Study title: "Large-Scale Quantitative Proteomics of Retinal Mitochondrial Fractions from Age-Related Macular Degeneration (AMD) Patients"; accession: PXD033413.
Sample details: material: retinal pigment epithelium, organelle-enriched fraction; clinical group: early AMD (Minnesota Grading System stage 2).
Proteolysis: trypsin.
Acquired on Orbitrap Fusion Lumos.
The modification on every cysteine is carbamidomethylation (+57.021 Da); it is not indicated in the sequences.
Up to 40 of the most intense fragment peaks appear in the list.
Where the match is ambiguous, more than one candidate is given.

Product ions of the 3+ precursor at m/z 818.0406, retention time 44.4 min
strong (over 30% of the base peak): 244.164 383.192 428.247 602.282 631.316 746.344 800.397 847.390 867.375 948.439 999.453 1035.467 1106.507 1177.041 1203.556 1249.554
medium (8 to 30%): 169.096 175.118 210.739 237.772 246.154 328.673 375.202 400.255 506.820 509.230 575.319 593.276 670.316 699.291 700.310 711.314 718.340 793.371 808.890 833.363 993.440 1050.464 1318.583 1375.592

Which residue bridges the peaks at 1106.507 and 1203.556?
The peaks are 97.049 apart, matching proline (P) with residue mass 97.053.

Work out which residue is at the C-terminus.
That is arginine (R).

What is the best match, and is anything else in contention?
{"AQGPGQCPAPLGDPASTTDGAQEAR": 0.99}

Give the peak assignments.
  175.12 y1
  246.15 y2
  375.20 y3
  631.32 y6
  746.34 y7
  847.39 y8
  948.44 y9
  1035.47 y10
  1106.51 y11
  1203.56 y12
  602.28 y12^2
  1318.58 y13
  1375.59 y14
  793.37 y16^2
  699.29 b7
  867.38 b9
  1249.55 b13
  509.23 y10-H2O^2
  593.28 y12-H2O^2
  169.10 int PA
  383.19 int PLGD

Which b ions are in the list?
b7, b9 and b13.